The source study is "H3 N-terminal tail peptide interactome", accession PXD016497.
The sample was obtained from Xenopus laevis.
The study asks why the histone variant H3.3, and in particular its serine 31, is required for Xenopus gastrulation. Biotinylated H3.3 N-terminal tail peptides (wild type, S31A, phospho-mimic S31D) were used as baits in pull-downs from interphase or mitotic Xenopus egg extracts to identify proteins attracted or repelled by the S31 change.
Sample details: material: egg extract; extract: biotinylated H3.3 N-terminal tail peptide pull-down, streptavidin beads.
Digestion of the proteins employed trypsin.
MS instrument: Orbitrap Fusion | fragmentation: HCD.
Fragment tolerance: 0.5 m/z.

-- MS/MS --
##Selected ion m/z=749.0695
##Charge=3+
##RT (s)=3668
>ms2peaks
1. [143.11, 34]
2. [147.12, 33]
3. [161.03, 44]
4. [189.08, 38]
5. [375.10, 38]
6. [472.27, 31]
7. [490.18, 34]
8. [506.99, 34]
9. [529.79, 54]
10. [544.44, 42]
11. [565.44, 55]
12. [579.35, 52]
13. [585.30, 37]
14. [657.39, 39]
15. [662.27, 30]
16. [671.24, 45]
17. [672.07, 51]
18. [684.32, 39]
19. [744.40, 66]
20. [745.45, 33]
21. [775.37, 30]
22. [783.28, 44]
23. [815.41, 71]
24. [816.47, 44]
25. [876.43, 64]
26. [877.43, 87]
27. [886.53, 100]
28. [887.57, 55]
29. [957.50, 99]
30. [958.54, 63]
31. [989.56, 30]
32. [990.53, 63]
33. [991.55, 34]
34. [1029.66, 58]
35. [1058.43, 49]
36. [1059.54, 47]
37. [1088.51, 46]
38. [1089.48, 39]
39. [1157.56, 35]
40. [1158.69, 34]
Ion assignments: {"147.12": "y1", "161.03": "a2", "189.08": "b2", "375.10": "b4", "529.79": "b10^2", "544.44": "y5", "579.35": "b11^2", "657.39": "y6", "744.40": "y7", "745.45": "y7 13C", "815.41": "y8", "816.47": "y8 13C", "886.53": "y9", "887.57": "y9 13C", "957.50": "y10", "958.54": "y10 13C", "1058.43": "b10", "1088.51": "y11", "1089.48": "y11 13C", "1157.56": "b11"}
Ranking:
  STGEVVRSQNVMAAASIANIVK (0.99)
Modifications: none
Elemental formula: C94H165N29O32S
Precursor error: -1.3 ppm
Matched intensity: 54%
Order not fixed by the main ion series: S1-T2, G3-E4, V5-N10, A18-V21